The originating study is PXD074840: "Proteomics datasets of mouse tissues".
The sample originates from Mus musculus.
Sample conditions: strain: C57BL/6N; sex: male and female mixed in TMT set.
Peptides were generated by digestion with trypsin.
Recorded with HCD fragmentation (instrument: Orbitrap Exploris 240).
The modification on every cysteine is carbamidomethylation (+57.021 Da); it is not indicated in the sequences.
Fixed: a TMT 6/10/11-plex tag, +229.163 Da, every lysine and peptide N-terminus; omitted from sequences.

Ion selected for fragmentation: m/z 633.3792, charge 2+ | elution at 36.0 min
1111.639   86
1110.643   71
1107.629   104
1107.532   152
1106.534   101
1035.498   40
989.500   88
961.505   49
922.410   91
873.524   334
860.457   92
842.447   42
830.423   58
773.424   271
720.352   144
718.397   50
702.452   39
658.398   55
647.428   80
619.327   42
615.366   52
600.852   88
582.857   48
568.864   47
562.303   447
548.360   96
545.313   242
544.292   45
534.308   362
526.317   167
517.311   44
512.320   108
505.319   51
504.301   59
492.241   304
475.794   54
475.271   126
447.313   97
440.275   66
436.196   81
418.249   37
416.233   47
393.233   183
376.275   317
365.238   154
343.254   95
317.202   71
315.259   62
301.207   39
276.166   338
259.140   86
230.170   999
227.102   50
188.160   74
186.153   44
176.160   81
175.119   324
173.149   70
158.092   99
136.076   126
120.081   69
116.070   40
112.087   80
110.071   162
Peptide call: YPEVTAK
Estimated confidence: 98%
PTMs: only the fixed ones
Monoisotopic mass: 1264.7433 Da
Mass error: +0.4 ppm
Matched intensity: 30%
Cleavages seen: 5 of 6
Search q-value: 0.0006
Annotation: imm Y at 136.076 | intact tag at 230.170 | a1 at 365.238 | y1 at 376.275 | b1 at 393.233 | y2 at 447.313 | y3 at 548.360 | b3 at 619.327 | y4 at 647.428 | b4 at 718.397 | y6 at 873.524